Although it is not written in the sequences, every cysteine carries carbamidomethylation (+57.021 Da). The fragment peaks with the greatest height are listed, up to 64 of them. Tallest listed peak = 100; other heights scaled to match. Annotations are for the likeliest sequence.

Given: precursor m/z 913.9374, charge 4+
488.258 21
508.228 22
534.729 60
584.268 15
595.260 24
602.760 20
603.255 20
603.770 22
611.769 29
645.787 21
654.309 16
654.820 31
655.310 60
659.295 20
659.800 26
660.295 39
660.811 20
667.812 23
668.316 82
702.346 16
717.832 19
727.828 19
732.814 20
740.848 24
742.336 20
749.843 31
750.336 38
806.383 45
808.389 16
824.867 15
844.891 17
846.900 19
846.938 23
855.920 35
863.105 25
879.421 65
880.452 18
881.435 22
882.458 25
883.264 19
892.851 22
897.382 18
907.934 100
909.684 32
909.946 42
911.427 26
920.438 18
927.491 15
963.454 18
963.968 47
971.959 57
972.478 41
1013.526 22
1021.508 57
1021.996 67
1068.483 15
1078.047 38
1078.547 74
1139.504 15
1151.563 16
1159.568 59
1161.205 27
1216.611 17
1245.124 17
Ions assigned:
m/z 907.934: y15^2+
m/z 668.316: b14^2+
m/z 1078.547: y18^2+ iso1
m/z 879.421: y14^2+
m/z 534.729: b11^2+
m/z 1159.568: y19^2+
m/z 971.959: y16^2+
m/z 1021.508: y17^2+
m/z 806.383: b16^2+
m/z 1078.047: y18^2+
m/z 855.920: b17^2+
m/z 909.684: p-17^4+
m/z 749.843: b15^2+
m/z 611.769: b13^2+
m/z 911.427: b18-17^2+
m/z 659.800: b14-17^2+
m/z 740.848: b15-18^2+
m/z 881.435: y23^3+
m/z 602.760: b13-18^2+
m/z 603.255: b13-17^2+
m/z 659.295: b14-18^2+
m/z 846.900: b17-18^2+
m/z 897.382: b9
m/z 963.454: y16-17^2+
m/z 1151.563: y31^3+
Candidate: SLGPHSCSANGPGLYLVQGPNLYCYKDVEELSK
Assignment confidence: 90%
Monoisotopic mass: 3651.7338 Da; Matched intensity: 51%; Bond coverage: 11 of 32; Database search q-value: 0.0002

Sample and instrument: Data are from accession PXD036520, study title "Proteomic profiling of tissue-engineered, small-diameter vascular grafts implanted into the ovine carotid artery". Source organism: Ovis aries. Proteolytic enzyme: trypsin. The instrument in this experiment was timsTOF Pro.